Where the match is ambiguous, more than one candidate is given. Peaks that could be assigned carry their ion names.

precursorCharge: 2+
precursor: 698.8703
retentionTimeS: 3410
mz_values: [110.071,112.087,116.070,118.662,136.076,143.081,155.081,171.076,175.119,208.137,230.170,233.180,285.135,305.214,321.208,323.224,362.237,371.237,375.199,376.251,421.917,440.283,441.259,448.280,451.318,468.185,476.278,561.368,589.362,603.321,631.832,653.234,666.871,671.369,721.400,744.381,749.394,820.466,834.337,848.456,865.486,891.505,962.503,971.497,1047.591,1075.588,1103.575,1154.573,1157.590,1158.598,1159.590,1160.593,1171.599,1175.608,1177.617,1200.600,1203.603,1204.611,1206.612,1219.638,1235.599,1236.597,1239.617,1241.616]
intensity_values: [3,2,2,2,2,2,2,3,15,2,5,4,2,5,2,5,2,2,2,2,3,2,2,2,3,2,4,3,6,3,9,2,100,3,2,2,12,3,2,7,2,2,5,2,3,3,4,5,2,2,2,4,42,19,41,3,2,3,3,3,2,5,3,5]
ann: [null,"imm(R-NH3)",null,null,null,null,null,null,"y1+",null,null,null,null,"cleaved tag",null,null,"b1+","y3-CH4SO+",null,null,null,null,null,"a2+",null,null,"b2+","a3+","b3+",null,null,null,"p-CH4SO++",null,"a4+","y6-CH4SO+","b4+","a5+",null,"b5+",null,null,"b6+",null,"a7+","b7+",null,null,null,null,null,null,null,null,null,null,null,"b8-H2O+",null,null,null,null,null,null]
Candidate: [TMTpro]-GNLC[Carbamidomethyl]VNLM[Oxidation]R, probability 99%
Precursor mass error: -1.9 ppm | Share of listed intensity explained: 45% | Bond coverage: 8 of 8 | From protein: Complement C1q subcomponent subunit B (C1QB, P02746) | Position in protein: 178-186 | Species: Homo sapiens | Precursor neutral mass: 1395.726 Da | Residues whose order the peaks leave open: none

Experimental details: Species: Homo sapiens. Digestion protease: trypsin. Mass spectrometer: Orbitrap Exploris 480. Fragmentation method: HCD.